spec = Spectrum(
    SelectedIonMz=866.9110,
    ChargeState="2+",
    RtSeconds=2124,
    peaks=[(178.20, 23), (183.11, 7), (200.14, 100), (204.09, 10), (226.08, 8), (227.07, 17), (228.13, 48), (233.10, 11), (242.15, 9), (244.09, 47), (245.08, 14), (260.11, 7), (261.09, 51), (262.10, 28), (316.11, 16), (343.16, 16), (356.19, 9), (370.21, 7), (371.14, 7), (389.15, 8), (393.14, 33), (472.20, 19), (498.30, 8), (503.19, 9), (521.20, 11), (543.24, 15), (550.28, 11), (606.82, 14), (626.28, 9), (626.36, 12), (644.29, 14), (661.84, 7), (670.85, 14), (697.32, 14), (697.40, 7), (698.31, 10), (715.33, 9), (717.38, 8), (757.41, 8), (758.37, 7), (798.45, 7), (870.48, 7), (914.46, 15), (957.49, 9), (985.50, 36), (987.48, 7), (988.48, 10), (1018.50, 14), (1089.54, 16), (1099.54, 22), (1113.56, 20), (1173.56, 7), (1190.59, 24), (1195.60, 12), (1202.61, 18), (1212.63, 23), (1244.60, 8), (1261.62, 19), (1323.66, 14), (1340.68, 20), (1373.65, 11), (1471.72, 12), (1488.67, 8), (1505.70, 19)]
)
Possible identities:
* NIDEATAKAANLQMEN	almost certain
Theoretical neutral mass: 1731.8098 Da
Precursor error: -1.3 ppm
Bond coverage: 12 of 15
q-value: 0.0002
Taxon: Physcomitrium patens
Neutral mass: 1731.807 Da
Order taken from the database: N1-I2, K8-A9, E15-N16
Ion assignments: 200.14 a2, 228.13 b2, 233.10 int(ME-CO), 242.15 int(LQ), 244.09 y2-H2O, 245.08 y2-NH3, 260.11 int(QM), 261.09 int(ME), 262.10 y2, 316.11 int(DEA), 343.16 b3, 356.19 int(NLQ), 370.21 int(AANL), 371.14 int(QME-H2O), 389.15 int(QME), 393.14 y3, 472.20 b4, 503.19 y4-H2O, 521.20 y4, 543.24 b5, 550.28 b11++, 606.82 b12++, 626.28 b6-H2O, 644.29 b6, 661.84 b13-H2O++, 670.85 b13++, 697.32 b7-H2O, 698.31 b7-NH3, 715.33 b7, 914.46 b9, 985.50 b10, 1018.50 y9, 1089.54 y10, 1099.54 b11, 1173.56 y11-NH3, 1190.59 y11, 1195.60 b12-NH3, 1212.63 b12, 1244.60 y12-NH3, 1261.62 y12, 1323.66 b13-NH3, 1340.68 b13, 1373.65 y13-NH3, 1471.72 b14, 1488.67 y14-NH3, 1505.70 y14

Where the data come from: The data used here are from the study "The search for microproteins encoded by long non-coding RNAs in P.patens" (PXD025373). The sample material stems from Physcomitrium patens. The sample: material: gametophore; extract: endogenous peptides. Digestion protocol: none (no protease). Recorded with HCD fragmentation (instrument: Q Exactive HF).